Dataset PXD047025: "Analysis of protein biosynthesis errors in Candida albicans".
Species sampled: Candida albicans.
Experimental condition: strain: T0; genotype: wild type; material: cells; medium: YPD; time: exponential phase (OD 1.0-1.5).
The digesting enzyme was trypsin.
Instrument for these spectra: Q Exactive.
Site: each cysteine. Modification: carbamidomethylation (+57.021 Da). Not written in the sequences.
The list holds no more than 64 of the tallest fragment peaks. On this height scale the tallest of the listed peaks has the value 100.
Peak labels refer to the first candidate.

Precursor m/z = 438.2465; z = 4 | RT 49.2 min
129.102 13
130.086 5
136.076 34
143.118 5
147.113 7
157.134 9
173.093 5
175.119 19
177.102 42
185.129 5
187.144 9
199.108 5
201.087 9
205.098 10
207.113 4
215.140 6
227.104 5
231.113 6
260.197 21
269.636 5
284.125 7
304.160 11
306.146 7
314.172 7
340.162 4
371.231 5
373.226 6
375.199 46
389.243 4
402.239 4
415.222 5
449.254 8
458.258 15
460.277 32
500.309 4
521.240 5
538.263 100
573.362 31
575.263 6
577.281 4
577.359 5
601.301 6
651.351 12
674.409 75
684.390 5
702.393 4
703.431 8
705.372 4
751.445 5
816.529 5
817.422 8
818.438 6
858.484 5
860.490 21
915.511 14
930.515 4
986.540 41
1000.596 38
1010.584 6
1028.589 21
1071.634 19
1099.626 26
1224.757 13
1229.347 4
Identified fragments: 175.119: y1 | 304.160: y2 | 375.199: y3 | 538.263: y4 | 269.636: y4++ | 651.351: y5 | 858.484: b7 | 915.511: b8 | 458.258: b8++ | 1028.589: b9 | 1099.626: b10 | 521.240: y4-NH3 | 818.438: y7-NH3 | 449.254: b8-H2O++ | 1010.584: b9-H2O | 1000.596: a9 | 1071.634: a10 | 284.125: int. PEG | 136.076: imm(Y)
Match: RFKLSPEGIAIYAER
How sure: confident
Modified residues: none | Formula: C80H128N22O22 | Share of listed intensity explained: 45% | Cleavages seen: 8 of 14 | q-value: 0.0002 | Protein: Small ribosomal subunit protein uS3 (RPS3, A0A1D8PSV5) | Location: 77-91 | Order not fixed by the main ion series: R1-E7